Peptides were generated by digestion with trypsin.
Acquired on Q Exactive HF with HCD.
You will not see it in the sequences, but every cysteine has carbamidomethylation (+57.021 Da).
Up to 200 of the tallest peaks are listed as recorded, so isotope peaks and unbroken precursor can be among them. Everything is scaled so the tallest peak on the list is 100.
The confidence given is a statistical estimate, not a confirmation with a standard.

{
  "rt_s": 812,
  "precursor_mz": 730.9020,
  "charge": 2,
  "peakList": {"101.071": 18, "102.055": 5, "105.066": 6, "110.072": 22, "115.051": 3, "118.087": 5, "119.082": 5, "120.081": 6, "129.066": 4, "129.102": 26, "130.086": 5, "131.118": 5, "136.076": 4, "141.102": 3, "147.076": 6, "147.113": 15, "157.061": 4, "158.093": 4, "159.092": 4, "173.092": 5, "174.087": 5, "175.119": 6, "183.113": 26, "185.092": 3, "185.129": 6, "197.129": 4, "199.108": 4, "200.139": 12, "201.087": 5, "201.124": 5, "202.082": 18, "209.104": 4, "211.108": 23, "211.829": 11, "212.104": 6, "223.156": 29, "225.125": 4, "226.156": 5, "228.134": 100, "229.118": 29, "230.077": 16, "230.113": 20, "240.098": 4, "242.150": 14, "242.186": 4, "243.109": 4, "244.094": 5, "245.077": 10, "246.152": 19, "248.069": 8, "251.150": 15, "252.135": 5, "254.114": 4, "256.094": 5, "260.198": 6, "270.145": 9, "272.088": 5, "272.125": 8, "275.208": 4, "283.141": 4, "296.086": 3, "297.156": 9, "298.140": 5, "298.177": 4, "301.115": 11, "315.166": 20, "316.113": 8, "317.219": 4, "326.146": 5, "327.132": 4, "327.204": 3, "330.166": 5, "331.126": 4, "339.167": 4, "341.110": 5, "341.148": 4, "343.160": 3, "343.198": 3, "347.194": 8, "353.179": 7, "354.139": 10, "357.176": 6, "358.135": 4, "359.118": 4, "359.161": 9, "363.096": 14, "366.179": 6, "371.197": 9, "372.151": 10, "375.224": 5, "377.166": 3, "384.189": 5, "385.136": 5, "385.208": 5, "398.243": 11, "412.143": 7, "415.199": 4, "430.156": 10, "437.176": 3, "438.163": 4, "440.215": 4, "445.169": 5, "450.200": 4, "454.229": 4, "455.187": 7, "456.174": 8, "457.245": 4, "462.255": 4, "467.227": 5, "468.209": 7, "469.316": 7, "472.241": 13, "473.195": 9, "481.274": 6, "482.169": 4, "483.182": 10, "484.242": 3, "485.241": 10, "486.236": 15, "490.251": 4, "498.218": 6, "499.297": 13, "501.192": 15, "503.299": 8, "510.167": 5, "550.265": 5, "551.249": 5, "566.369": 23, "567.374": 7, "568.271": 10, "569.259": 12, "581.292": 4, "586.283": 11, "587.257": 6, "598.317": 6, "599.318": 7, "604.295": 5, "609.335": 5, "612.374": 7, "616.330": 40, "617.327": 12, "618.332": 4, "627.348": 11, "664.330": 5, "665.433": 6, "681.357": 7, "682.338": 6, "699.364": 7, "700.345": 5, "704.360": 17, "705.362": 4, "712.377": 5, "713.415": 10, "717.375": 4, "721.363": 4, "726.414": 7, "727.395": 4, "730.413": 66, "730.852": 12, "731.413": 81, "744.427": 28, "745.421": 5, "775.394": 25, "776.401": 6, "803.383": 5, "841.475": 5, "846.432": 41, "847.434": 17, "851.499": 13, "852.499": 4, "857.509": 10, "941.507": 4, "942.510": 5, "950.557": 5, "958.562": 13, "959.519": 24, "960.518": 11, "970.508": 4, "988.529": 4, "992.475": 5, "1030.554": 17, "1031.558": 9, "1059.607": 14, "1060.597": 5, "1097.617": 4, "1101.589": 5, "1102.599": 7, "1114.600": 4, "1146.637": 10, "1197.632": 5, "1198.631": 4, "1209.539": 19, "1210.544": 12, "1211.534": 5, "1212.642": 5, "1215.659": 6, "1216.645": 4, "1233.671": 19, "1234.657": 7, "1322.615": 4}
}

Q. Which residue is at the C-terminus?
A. Valine (V).

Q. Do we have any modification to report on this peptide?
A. None to report.

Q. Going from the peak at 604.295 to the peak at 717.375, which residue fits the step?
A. The distance between the peaks is 113.080, which fits the residue mass of leucine or isoleucine (L/I), 113.084.

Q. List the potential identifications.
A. {"INSSTTIKPTATQV": "firm, 99%"}

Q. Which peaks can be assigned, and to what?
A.
y1 +V 118.09
y3 +TQ 347.19
y6 +PTA 616.33
y7 +K 744.43
y8 +I 857.51
y9 +T 958.56
y10 +T 1059.61
y11 +S 1146.64
y12 +S 1233.67
b2 +IN 228.13
b3 +S 315.17
b6 +STT 604.30
b7 +I 717.38
b12 1215.66
y2-NH3 229.12
y3-NH3 330.17
y6-H2O 598.32
y7-H2O 726.41
y7-NH3 727.40
y12-NH3 1216.65
b2-NH3 211.11
b3-H2O 297.16
b3-NH3 298.14
b4-H2O 384.19
b6-H2O 586.28
b7-H2O 699.36
b7-NH3 700.35
a2 200.14
int(PTA-H2O) 252.14
int(PTA) 270.15
int(KPT) 327.20
int(SSTT) 377.17
int(KPTA) 398.24
imm Q 101.07